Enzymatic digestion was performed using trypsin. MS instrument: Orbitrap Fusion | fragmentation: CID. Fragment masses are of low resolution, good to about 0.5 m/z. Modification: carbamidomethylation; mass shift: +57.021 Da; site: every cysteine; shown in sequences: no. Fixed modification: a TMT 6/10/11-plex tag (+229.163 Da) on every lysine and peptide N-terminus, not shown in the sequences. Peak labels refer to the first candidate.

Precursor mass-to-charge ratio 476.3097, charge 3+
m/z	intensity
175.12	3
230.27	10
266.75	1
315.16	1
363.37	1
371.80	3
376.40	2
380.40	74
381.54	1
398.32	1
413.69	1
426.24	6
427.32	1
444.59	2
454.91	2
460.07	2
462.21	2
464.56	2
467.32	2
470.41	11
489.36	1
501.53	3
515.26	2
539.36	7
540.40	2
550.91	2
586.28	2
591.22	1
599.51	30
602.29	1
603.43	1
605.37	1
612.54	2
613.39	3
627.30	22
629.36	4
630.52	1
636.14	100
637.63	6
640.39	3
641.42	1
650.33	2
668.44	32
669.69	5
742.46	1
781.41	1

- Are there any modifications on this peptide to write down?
  Modifications to report: none.

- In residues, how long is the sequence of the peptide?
  8 residues in total.

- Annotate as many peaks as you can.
  175.12 [y1]; 380.40 [y4 2+]; 426.24 [b2]; 427.32 [b2 13C]; 470.41 [parent-H2O 3+]; 501.53 [y6 2+]; 515.26 [y2-NH3]; 539.36 [b3]; 540.40 [b3 13C]; 550.91 [y7 2+]; 627.30 [b7 2+]; 629.36 [y3-NH3]; 630.52 [y3-NH3 13C]; 650.33 [b4-H2O]; 668.44 [b4]

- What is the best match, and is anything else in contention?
  PVIEINKR
Confidence: 0.99
Other candidates: none in contention